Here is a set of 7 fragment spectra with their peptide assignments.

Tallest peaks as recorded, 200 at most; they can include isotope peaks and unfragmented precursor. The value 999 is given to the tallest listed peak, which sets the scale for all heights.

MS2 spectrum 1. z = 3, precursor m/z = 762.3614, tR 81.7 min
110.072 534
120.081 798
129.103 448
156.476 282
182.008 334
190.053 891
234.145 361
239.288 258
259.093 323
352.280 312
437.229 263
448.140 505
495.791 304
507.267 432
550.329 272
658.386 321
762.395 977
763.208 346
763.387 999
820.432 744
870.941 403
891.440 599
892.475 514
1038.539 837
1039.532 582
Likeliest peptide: [+42.0106]-M[+15.9949]EELSSVGEQVFAAEC[+57.0215]ILSK
How sure: 90%
Modifications: acetylation on the N-terminus, oxidation on M1 and carbamidomethylation on C16
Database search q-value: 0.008
Protein match: Chromobox protein homolog 2 (CBX2, Q14781)
Position in protein: 1-20
Neutral mass: 2284.062 Da
Ions assigned: y2+ = 234.15 | y7+ = 820.43 | y9+ = 1038.54 | b1+ = 190.05 | b3+ = 448.14 | y1-H2O+ = 129.10 | y8-H2O++ = 437.23 | EE internal = 259.09 | imm F = 120.08

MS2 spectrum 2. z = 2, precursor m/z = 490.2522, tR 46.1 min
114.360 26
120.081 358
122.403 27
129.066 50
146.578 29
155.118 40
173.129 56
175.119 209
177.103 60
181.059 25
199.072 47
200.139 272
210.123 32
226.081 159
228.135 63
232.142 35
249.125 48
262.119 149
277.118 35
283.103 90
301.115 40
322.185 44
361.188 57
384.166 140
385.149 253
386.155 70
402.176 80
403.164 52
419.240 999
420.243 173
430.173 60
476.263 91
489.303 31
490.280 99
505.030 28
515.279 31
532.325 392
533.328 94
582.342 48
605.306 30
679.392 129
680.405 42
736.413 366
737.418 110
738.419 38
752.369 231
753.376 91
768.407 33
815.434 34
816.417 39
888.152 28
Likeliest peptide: ENGFLPFR
How sure: 99%
Modifications: none
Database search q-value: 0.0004
Protein match: Dual specificity protein kinase CLK1 (CLK1, P49759)
Position in protein: 254-261
Neutral mass: 978.490 Da
Ions assigned: y1+ = 175.12 | y2+ = 322.19 | y3+ = 419.24 | y4+ = 532.33 | y5+ = 679.39 | y6+ = 736.41 | b3+ = 301.12 | b2-H2O+ = 226.08 | b3-H2O+ = 283.10 | b4-H2O+ = 430.17 | imm F = 120.08 | y3+ iso1 = 420.24 | y4+ iso1 = 533.33 | y6+ iso1 = 737.42 | y6+ iso2 = 738.42

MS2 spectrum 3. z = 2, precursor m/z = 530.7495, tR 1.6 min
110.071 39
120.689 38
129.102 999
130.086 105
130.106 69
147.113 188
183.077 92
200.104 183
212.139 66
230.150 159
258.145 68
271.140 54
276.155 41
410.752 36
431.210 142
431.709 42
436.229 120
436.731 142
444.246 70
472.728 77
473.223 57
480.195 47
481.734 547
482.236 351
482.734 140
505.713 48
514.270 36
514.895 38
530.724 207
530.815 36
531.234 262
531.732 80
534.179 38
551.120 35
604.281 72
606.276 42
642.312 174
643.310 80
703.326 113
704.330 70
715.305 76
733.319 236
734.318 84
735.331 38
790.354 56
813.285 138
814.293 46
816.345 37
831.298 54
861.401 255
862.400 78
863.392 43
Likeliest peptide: AQASPSEENK
How sure: 95%
Modifications: none
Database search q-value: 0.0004
Protein match: OTU domain-containing protein 3 (OTUD3, Q5T2D3)
Position in protein: 323-332
Neutral mass: 1059.484 Da
Ions assigned: y1+ = 147.11 | y5+ = 606.28 | y6+ = 703.33 | y7+ = 790.35 | y8+ = 861.40 | y8++ = 431.21 | b2+ = 200.10 | b3+ = 271.14 | y1-H2O+ = 129.10 | y1-NH3+ = 130.09 | b2-NH3+ = 183.08 | y1-H2O+ iso1 = 130.11 | y8++ iso1 = 431.71 | y6+ iso1 = 704.33 | y8+ iso1 = 862.40

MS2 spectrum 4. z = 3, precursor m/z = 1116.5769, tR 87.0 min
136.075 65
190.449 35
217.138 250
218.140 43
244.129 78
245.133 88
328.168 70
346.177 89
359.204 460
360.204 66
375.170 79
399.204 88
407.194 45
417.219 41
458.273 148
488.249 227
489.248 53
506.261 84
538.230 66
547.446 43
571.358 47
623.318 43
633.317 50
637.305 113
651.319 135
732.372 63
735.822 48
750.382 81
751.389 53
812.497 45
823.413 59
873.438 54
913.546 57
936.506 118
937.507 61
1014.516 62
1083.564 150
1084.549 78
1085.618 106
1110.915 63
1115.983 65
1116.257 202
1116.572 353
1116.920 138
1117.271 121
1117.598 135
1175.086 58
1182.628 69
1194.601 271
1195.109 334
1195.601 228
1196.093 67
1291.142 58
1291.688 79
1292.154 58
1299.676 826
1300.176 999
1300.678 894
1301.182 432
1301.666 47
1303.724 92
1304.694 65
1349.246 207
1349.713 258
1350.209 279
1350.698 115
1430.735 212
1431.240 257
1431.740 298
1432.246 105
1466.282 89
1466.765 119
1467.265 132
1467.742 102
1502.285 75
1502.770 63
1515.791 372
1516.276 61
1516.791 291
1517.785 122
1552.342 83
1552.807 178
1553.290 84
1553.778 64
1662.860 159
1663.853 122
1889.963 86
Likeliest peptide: MITAAYVPLPTYHNLFPDSMTATQLLVPSR
How sure: 99%
Modifications: none
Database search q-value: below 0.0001
Protein match: RNA-binding protein 39 (RBM39, Q14498)
Position in protein: 500-529
Neutral mass: 3346.709 Da
Ions assigned: y3+ = 359.20 | y4+ = 458.27 | y5+ = 571.36 | y7+ = 812.50 | y8+ = 913.55 | y10+ = 1085.62 | y12+ = 1303.72 | y14+ = 1515.79 | y15+ = 1662.86 | y17+ = 1889.96 | y21++ = 1194.60 | y23++ = 1299.68 | y25++ = 1430.74 | y26++ = 1466.28 | b2+ = 245.13 | b3+ = 346.18 | b4+ = 417.22 | b5+ = 488.25 | b6+ = 651.32 | b7+ = 750.38 | y15-NH3++ = 823.41 | y17-H2O++ = 936.51 | y23-NH3++ = 1291.14 | b3-H2O+ = 328.17 | b4-H2O+ = 399.20 | b6-H2O+ = 633.32 | b7-H2O+ = 732.37 | b18-NH3++ = 1014.52 | a2+ = 217.14 | prec-NH3+++ = 1110.92 | prec+++ = 1116.57 | TAA internal = 244.13 | TAAY internal = 407.19 | imm Y = 136.08 | a2+ iso1 = 218.14 | y3+ iso1 = 360.20 | b7+ iso1 = 751.39 | y21++ iso1 = 1195.11 | y21++ iso2 = 1195.60 | y21++ iso3 = 1196.09 | y23++ iso1 = 1300.18 | y23++ iso2 = 1300.68 | y23++ iso3 = 1301.18 | y25++ iso1 = 1431.24 | y25++ iso2 = 1431.74 | y25++ iso3 = 1432.25 | y14+ iso1 = 1516.79 | y14+ iso2 = 1517.79 | y15+ iso1 = 1663.85

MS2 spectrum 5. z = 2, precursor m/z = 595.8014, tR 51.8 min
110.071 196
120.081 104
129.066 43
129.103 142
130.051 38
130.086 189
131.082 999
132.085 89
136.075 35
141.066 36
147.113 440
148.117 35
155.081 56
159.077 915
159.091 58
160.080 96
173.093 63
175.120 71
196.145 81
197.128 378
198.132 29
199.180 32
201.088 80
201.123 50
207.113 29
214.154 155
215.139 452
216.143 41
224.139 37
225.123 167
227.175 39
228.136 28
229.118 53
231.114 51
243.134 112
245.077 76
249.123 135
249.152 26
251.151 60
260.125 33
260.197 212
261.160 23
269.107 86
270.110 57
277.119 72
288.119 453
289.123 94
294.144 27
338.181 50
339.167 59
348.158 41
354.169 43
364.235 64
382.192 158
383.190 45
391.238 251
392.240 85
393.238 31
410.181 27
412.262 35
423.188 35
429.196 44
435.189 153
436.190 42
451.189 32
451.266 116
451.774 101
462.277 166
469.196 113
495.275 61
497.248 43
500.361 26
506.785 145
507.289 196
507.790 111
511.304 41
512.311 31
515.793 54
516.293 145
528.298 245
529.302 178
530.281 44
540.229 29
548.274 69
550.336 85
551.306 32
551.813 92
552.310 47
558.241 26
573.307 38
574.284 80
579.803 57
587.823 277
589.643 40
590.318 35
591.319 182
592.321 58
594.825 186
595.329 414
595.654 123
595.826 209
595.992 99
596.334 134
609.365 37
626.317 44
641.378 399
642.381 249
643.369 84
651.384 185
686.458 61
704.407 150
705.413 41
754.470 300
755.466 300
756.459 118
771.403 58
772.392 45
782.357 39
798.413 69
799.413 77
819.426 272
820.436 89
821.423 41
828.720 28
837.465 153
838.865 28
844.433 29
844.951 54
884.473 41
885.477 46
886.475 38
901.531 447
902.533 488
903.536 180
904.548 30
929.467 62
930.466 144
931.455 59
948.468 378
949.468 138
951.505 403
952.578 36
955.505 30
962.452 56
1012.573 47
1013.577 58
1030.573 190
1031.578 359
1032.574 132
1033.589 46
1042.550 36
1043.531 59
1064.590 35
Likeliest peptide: ELEDLEAMIK
How sure: 99%
Modifications: none
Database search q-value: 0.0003
Protein match: Isoform 3 of Pre-mRNA-processing factor 40 homolog A (PRPF40A, O75400-3)
Position in protein: 214-223
Neutral mass: 1189.588 Da
Ions assigned: y1+ = 147.11 | y2+ = 260.20 | y3+ = 391.24 | y4+ = 462.28 | y5+ = 591.32 | y6+ = 704.41 | y7+ = 819.43 | y8+ = 948.47 | b2+ = 243.13 | y1-H2O+ = 129.10 | y1-NH3+ = 130.09 | y5-H2O+ = 573.31 | y5-NH3+ = 574.28 | y8-H2O+ = 930.47 | y8-NH3+ = 931.46 | y9-H2O+ = 1043.53 | b2-H2O+ = 225.12 | b3-H2O+ = 354.17 | b4-H2O+ = 469.20 | b7-H2O+ = 782.36 | a2+ = 215.14 | DLEA internal = 429.20 | y1+ iso1 = 148.12 | a2+ iso1 = 216.14 | y3+ iso1 = 392.24 | y5+ iso1 = 592.32 | y6+ iso1 = 705.41 | y7+ iso1 = 820.44 | y8+ iso1 = 949.47

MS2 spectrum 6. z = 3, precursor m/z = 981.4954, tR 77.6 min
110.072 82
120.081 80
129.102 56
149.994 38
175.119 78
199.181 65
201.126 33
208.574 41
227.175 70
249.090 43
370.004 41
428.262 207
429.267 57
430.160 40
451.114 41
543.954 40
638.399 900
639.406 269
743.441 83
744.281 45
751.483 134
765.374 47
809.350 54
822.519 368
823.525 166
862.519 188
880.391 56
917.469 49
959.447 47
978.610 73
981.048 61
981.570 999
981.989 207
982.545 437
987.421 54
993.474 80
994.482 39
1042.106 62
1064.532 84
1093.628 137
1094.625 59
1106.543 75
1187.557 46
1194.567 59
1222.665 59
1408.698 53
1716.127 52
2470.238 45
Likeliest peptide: M[+15.9949]TEFGNLALIDQDAGQEDGVAIPLPGVR
How sure: 90%
Modifications: oxidation on M1
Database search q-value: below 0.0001
Protein match: Periodic tryptophan protein 2 homolog (PWP2, Q15269)
Position in protein: 663-690
Neutral mass: 2941.464 Da
Ions assigned: y1+ = 175.12 | y4+ = 428.26 | y6+ = 638.40 | y7+ = 751.48 | y8+ = 822.52 | y10+ = 978.61 | y11+ = 1093.63 | b2+ = 249.09 | b7+ = 809.35 | b8+ = 880.39 | b9+ = 993.47 | LI-CO internal = 199.18 | LI internal = 227.18 | DQDA internal = 430.16 | imm F = 120.08 | y4+ iso1 = 429.27 | y6+ iso1 = 639.41 | y8+ iso1 = 823.53 | b9+ iso1 = 994.48 | y11+ iso1 = 1094.63

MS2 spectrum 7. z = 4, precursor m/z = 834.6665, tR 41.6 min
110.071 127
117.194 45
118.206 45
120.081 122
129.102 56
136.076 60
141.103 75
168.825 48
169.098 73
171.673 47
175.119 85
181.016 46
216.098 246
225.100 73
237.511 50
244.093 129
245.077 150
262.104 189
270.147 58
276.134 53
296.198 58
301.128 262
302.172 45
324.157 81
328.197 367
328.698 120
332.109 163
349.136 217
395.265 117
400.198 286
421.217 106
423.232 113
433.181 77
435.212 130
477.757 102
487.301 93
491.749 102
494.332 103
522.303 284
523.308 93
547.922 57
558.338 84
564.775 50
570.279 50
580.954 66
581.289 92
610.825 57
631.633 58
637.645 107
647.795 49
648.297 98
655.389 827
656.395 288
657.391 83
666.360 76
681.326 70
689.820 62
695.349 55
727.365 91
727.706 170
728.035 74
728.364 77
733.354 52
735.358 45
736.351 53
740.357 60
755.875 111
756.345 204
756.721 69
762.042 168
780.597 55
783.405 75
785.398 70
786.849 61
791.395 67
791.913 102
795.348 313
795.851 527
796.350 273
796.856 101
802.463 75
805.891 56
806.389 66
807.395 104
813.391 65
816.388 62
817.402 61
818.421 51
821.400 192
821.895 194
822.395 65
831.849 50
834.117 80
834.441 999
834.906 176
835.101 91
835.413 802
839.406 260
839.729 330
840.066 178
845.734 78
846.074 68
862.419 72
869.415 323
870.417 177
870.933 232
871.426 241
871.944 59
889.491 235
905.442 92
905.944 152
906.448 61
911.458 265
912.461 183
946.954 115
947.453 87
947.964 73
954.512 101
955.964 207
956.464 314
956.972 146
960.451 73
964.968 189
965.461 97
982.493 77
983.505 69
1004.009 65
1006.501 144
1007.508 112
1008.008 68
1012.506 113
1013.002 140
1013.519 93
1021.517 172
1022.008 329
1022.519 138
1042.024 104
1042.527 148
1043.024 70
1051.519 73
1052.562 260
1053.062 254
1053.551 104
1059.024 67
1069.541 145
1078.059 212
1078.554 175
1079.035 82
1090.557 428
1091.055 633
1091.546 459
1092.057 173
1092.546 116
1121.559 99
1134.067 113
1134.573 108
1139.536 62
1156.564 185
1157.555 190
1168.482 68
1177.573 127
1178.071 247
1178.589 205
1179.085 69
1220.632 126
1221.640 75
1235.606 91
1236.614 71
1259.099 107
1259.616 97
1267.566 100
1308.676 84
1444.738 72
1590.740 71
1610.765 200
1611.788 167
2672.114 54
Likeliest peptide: SDDRPNALLSSPATETVHHSPAYSFPAAIQR
How sure: 99%
Modifications: none
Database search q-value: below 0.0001
Protein match: DISP complex protein LRCH3 (LRCH3, Q96II8)
Position in protein: 573-603
Neutral mass: 3334.637 Da
Ions assigned: y1+ = 175.12 | y4+ = 487.30 | y5+ = 558.34 | y6+ = 655.39 | y6++ = 328.20 | y7+ = 802.46 | y8+ = 889.49 | y9+ = 1052.56 | y11+ = 1220.63 | y11++ = 610.83 | y13+ = 1444.74 | y14++ = 791.40 | y17++ = 955.96 | y17+++ = 637.65 | y18++ = 1006.50 | y19++ = 1042.02 | y20++ = 1090.56 | y20+++ = 727.37 | y21++ = 1134.07 | y22++ = 1177.57 | y22+++ = 785.40 | b8+ = 869.42 | b8++ = 435.21 | b9+ = 982.49 | b9++ = 491.75 | b10+ = 1069.54 | b11+ = 1156.56 | b22+++ = 762.04 | b23+++ = 816.39 | b10-H2O+ = 1051.52 | b11-NH3+ = 1139.54 | b11-NH3++ = 570.28 | b12-H2O+ = 1235.61 | b24-NH3++ = 1259.10 | PAT internal = 270.15 | imm H = 110.07 | imm F = 120.08 | imm Y = 136.08 | y6++ iso1 = 328.70 | y6+ iso1 = 656.40 | y20+++ iso1 = 727.71 | y20+++ iso2 = 728.04 | y20+++ iso3 = 728.36 | b8+ iso1 = 870.42 | y17++ iso1 = 956.46 | y17++ iso2 = 956.97 | b9+ iso1 = 983.51 | y19++ iso1 = 1042.53 | y19++ iso2 = 1043.02 | y20++ iso1 = 1091.06 | y21++ iso1 = 1134.57 | y22++ iso1 = 1178.07 | y11+ iso1 = 1221.64 | b12-H2O+ iso1 = 1236.61

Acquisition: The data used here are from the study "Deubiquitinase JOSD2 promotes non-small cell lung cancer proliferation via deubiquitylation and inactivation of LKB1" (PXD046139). The sample under study is from Homo sapiens. The study asks how the deubiquitinase JOSD2 promotes non-small cell lung cancer growth, and it identifies LKB1 as a substrate whose kinase activity JOSD2 suppresses. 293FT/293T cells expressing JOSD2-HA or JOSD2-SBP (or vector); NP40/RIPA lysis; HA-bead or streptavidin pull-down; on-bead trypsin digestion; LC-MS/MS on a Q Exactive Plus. Recorded for this sample: material: cell lysate affinity pull-down. The peptides come from proteins digested with trypsin. Acquisition details: instrument Q Exactive Plus, fragmentation HCD.